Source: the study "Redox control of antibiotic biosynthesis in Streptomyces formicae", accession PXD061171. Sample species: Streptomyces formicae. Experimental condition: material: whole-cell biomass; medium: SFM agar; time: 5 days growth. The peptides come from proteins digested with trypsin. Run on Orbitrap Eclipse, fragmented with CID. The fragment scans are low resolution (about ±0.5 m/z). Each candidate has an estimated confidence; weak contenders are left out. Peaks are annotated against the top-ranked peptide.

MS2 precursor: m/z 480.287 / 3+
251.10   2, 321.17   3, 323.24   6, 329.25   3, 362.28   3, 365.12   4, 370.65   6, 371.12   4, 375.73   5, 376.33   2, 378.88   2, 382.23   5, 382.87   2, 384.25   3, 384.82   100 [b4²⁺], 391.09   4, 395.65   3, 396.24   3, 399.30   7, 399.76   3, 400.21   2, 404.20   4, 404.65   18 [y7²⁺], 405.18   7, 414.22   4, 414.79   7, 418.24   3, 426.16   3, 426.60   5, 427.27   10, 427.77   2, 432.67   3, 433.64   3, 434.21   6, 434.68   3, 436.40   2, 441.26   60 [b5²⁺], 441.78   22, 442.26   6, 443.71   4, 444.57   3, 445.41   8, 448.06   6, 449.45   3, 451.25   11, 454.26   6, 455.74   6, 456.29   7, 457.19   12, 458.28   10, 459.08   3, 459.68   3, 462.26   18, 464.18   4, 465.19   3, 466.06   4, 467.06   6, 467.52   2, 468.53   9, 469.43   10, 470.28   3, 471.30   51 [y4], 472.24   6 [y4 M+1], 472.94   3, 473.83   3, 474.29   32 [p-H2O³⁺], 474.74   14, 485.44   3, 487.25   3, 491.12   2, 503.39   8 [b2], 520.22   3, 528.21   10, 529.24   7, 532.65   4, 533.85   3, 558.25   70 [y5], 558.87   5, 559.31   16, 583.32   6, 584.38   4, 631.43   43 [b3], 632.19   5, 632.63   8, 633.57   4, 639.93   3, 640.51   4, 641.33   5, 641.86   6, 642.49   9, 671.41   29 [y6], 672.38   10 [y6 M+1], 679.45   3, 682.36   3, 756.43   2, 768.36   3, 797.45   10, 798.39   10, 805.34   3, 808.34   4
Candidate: (tmtpro)-VVQHLSPAQR - very high
Modified residues: a TMTpro tag on the N-terminus | Chemical formula: C57[13C]7H108N18[15N]2O17 | Theoretical neutral mass: 1437.8377 Da | Explained intensity: 47% | Cleavages seen: 5 of 9 | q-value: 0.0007 | From protein: Amidase (KY5_2970, A0A291Q8V3) | Species: Streptomyces formicae | Observed mass: 1437.839 Da | Order not fixed by the main ion series: V1-V2, P7-R10